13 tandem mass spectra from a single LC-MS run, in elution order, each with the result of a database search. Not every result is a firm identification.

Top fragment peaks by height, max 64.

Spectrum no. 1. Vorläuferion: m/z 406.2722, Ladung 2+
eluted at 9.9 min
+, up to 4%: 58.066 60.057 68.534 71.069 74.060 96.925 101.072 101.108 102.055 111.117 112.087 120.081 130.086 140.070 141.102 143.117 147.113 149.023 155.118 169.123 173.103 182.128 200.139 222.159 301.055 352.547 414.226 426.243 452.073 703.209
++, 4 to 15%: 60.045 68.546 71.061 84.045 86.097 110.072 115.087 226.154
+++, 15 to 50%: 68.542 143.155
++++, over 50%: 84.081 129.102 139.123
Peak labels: none
Top candidate: no confident match

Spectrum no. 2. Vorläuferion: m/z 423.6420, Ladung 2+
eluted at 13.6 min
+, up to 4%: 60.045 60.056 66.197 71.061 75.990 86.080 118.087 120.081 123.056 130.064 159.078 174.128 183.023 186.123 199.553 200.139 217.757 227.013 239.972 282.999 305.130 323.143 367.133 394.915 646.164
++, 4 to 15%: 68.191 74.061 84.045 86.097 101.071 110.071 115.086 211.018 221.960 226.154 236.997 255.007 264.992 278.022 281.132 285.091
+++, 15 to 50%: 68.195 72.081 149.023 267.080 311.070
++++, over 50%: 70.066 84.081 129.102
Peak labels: none
Top candidate: none found

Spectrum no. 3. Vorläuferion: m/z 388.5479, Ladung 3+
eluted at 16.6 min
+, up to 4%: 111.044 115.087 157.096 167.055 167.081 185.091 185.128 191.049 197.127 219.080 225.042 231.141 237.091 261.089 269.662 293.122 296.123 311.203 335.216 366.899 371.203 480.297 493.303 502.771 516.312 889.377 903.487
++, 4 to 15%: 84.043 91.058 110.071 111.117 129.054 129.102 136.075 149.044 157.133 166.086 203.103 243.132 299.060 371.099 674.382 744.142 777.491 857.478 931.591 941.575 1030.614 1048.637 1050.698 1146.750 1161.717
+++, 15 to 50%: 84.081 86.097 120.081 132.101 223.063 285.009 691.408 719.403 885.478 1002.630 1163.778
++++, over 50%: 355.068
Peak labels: y1 +L at 132.101, b6 at 719.403, b8 +PS at 903.487, y2-H2O at 243.132, b8-H2O at 885.478, a6 at 691.408, imm(E-H2O) at 84.043, imm(L/I) at 86.097, imm(H) at 110.071
Top candidate: RRATPHPSEL
Est. probability: 65%

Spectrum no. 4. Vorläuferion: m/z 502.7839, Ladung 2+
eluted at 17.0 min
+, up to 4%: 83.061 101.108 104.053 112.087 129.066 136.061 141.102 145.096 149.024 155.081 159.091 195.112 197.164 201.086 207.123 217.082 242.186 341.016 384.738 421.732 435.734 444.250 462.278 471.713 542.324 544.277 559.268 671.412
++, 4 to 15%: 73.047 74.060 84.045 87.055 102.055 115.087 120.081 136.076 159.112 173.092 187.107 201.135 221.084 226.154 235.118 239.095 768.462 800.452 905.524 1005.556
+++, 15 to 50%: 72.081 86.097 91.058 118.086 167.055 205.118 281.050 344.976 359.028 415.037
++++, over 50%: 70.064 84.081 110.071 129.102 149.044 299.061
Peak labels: y1 +V at 118.086, y2 +S at 205.118, b2 +KL at 242.186, b6 at 671.412, b7 +E at 800.452, b8²⁺ +S at 444.250, y2-H2O at 187.107, b8-NH3²⁺ at 435.734, a1 at 101.108, imm(V) at 72.081, imm(T) at 74.060, imm(E-H2O) at 84.045, imm(K-NH3) at 84.081, imm(L/I) at 86.097, imm(E) at 102.055
Top candidate: KLKETAESV
Est. probability: 55%

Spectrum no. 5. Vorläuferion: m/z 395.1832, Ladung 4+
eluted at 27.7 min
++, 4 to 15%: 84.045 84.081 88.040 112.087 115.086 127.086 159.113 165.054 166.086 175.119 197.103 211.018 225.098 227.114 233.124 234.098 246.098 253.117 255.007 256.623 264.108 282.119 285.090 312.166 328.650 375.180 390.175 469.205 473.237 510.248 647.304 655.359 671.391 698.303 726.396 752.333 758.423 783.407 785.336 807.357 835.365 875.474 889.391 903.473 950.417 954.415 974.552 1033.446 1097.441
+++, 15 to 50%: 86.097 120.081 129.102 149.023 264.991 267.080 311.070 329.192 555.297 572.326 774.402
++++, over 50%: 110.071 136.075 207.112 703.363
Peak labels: none
Top candidate: no reliable match

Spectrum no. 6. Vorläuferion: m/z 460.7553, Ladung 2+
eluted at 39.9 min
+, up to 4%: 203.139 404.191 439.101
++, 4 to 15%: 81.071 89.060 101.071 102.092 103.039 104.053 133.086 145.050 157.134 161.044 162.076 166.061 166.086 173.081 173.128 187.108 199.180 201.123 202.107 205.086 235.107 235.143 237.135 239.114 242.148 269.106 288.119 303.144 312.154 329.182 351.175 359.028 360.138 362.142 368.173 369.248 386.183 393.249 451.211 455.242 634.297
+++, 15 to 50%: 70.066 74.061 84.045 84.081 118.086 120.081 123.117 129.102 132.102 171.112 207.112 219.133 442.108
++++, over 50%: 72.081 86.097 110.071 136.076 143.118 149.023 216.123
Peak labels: none
Top candidate: none found

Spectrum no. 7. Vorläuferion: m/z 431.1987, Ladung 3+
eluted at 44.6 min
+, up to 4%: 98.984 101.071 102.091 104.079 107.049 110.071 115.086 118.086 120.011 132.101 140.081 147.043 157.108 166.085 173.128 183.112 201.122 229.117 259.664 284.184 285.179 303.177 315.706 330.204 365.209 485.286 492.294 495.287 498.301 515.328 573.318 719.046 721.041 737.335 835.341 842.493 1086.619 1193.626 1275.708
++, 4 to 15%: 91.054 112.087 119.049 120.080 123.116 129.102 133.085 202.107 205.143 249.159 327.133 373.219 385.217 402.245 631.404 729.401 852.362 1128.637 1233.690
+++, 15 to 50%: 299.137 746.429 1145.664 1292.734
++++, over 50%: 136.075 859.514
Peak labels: none
Top candidate: none found

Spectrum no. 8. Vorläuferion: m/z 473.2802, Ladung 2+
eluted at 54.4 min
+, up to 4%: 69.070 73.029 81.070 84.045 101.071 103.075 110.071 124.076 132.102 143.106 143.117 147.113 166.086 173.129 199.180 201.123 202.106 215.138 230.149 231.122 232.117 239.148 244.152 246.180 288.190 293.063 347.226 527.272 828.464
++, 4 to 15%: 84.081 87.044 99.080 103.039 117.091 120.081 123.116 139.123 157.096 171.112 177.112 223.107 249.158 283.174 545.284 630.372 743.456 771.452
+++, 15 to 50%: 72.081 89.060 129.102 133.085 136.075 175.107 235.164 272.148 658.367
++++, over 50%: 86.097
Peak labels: y2 +GV at 175.107, y3 +L at 288.190, b5 at 545.284, b6 +I at 658.367, b7 +L at 771.452, y2-H2O at 157.096, b5-H2O at 527.272, a6 at 630.372, a7 at 743.456, imm(V) at 72.081, imm(L/I) at 86.097
Top candidate: RLMGSILGV
Est. probability: 80%

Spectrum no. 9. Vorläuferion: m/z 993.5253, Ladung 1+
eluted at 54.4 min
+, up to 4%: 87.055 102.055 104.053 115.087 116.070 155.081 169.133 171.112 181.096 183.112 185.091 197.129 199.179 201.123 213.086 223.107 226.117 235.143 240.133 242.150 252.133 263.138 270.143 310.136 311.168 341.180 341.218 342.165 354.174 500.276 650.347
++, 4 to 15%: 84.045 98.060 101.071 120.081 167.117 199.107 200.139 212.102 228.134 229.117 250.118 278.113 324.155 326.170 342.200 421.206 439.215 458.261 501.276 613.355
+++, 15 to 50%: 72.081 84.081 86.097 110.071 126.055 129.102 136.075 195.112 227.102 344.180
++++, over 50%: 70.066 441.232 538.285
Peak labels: y3 +PEV at 344.180, y4 +P at 441.232, y5 +P at 538.285, b2 +NL at 228.134, b3 +L at 341.218, b6 +DPP at 650.347, y2-H2O at 229.117, y3-H2O at 326.170, b4-NH3 at 439.215, a1 at 87.055, a2 at 200.139, int(PP-CO) at 167.117, int(DP-CO) at 185.091, int(PP) at 195.112, int(PE-CO) at 199.107, int(DP) at 213.086, int(PE) at 227.102, int(DPP) at 310.136, int(PPE) at 324.155, int(LLD) at 342.200, int(PPPE) at 421.206, imm(P) at 70.066, imm(V) at 72.081, imm(E-H2O) at 84.045, imm(L/I) at 86.097, imm(E) at 102.055
Top candidate: NLLDPPPEV
Est. probability: 90%
Calculated monoisotopic mass: 992.5179 Da; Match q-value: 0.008

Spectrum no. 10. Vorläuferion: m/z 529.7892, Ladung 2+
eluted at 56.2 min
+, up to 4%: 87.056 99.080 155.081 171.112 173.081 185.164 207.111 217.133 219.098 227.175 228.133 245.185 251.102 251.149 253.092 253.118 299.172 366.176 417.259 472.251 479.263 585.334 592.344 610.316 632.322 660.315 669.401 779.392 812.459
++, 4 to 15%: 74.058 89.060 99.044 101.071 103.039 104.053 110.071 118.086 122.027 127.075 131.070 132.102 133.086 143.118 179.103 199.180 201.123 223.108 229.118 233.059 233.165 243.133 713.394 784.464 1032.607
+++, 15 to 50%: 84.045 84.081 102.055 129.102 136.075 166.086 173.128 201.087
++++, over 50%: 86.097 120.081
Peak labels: none
Top candidate: none found

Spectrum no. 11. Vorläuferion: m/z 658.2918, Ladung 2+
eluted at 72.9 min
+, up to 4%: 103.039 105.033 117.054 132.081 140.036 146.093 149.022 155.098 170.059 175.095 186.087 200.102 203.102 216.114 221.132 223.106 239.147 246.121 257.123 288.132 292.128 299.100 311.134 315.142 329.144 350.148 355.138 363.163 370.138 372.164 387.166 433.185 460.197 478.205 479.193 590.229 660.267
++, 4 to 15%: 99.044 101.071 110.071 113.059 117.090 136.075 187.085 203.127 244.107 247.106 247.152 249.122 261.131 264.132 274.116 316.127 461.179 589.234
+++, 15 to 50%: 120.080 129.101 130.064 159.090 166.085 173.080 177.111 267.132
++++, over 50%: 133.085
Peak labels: y1 +F at 166.085, y2 +T at 267.132, b2 +QY at 292.128, b3 +W at 478.205, y2-H2O at 249.122, b2-H2O at 274.116, b3-H2O at 460.197, b3-NH3 at 461.179, b4-H2O at 589.234, b4-NH3 at 590.229, b5-H2O at 660.267, a1 at 101.071, a2 at 264.132, int(AQG) at 257.123, int(EAQ-H2O) at 311.134, int(EAQ) at 329.144, int(QGW) at 372.164, int(WEA) at 387.166, int(YWE) at 479.193, imm(F) at 120.080, imm(Y) at 136.075, imm(W) at 159.090
Top candidate: QYWEAQGWTF
Est. probability: 55%

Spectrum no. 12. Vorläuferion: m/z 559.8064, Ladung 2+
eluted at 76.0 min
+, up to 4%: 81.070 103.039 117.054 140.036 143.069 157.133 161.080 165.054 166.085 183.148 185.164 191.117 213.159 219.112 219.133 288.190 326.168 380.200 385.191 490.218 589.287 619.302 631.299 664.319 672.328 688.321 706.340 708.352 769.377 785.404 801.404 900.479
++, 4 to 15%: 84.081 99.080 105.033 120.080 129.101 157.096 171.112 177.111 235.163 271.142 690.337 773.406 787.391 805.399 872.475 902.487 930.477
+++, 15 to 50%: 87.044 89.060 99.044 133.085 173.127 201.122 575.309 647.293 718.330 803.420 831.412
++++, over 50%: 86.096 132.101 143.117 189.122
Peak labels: none
Top candidate: unknown

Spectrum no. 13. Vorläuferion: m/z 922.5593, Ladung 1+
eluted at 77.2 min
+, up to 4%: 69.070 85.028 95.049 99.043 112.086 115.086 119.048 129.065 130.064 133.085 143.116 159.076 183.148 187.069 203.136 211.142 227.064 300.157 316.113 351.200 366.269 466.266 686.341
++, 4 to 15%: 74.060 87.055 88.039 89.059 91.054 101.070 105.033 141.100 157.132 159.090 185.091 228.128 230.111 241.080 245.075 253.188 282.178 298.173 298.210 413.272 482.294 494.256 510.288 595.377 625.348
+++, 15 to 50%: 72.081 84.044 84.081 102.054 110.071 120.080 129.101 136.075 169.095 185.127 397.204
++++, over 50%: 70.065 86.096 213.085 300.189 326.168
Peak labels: y2 +AL at 203.136, y3 +P at 300.189, y4 +L at 413.272, y6 +PD at 625.348, b2 +AL at 185.127, b3 +L at 298.210, b5 +PD at 510.288, y3-H2O at 282.178, a2 at 157.132, a5 at 482.294, int(LPD) at 326.168, int(DLPA) at 397.204, int(PDLPA) at 494.256, imm(P) at 70.065, imm(L/I) at 86.096, imm(D) at 88.039
Top candidate: ALLPDLPAL
Est. probability: 85%
Calculated monoisotopic mass: 921.5535 Da; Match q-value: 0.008

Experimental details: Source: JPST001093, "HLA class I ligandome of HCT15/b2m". Taxon: Homo sapiens. The experiment did not involve protease digestion of the sample. Instrument | Q Exactive.